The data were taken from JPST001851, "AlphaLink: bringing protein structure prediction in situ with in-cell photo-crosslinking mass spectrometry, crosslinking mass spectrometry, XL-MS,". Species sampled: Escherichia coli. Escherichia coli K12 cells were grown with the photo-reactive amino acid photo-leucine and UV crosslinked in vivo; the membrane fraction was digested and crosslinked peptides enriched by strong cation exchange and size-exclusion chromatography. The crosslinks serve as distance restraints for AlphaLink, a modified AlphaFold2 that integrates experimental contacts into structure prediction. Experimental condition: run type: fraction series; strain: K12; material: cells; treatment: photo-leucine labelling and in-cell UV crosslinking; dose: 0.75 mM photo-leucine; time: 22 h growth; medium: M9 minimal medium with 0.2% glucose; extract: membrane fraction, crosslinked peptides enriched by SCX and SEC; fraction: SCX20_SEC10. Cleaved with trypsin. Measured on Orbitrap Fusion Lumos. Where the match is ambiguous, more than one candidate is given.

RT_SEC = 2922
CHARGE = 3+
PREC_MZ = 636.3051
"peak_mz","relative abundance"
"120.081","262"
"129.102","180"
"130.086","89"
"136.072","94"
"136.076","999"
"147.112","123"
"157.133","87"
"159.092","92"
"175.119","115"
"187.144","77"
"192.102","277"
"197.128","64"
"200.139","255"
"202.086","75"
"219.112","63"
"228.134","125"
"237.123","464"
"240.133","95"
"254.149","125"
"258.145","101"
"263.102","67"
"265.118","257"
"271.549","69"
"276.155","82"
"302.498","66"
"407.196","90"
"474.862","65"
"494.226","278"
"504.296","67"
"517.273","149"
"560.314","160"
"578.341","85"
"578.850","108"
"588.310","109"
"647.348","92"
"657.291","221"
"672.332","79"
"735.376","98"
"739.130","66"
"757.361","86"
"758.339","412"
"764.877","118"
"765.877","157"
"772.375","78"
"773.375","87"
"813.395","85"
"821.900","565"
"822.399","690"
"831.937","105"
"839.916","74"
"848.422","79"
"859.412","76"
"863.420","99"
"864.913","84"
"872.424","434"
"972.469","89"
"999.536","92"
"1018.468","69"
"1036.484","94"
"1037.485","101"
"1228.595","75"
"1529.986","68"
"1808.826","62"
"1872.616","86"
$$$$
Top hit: YTNWRVDTLTYSMEK [99%]
PTMs: none
Backbone bonds with an ion: 11 of 14
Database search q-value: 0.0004
Order not shown by the fragments: W4-D7
Interpreted peaks:
| m/z | ion |
|---|---|
| 129.102 | y(1)-H2O |
| 130.086 | y(1)-NH3 |
| 136.076 | immonium Y |
| 147.112 | y(1) |
| 159.092 | immonium W |
| 237.123 | a(2) |
| 258.145 | y(2)-H2O |
| 265.118 | b(2) |
| 276.155 | y(2) |
| 407.196 | y(3) |
| 494.226 | y(4) |
| 657.291 | y(5) |
| 758.339 | y(6) |
| 764.877 | y(12)++ |
| 821.900 | y(13)++ |
| 822.399 | y(13)++ M+1 |
| 863.420 | y(14)-H2O++ |
| 872.424 | y(14)++ |
| 972.469 | y(8) |
| 1018.468 | b(8)-H2O |
| 1036.484 | b(8) |
| 1037.485 | b(8) M+1 |